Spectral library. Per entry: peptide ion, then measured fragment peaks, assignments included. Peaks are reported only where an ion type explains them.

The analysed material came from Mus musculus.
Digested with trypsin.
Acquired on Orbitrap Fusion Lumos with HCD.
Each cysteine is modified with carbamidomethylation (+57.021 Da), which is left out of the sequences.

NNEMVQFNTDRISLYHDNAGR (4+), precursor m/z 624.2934
175.119 284 y1
212.066 302 b2-NH3
229.093 419 b2
358.136 302 b3
417.221 330 y4
532.250 293 y5
636.316 388 y16^3+
636.645 547 y16^3+ isotope
750.380 275 y13-H2O^2+
759.378 281 y13^2+
816.400 592 y14^2+
889.937 999 y15^2+
945.456 478 y8
953.965 876 y16^2+
Confidence: 0.99